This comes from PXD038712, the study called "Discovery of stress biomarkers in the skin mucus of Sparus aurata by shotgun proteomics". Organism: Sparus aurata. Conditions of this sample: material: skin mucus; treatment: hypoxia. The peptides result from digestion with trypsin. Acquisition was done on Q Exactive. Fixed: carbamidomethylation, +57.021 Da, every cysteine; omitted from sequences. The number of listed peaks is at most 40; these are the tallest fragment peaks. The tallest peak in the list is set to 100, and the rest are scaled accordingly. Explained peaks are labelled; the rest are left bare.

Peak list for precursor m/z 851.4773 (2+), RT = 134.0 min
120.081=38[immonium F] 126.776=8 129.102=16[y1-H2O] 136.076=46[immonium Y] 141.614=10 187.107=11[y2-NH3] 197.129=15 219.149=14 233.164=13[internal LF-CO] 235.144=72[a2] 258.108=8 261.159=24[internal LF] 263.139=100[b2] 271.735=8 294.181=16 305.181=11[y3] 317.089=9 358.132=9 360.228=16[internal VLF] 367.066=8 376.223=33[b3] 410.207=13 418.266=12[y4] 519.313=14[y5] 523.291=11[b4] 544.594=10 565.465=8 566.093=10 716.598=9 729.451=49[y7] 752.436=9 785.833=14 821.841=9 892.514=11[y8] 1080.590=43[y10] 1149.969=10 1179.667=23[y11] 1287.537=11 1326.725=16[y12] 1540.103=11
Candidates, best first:
#1 YVLFVTSYPLTITGK (99%)
Explained intensity: 72%
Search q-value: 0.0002
Order not shown by the fragments: Y1-V2, T6-S7, P9-L10, T13-K15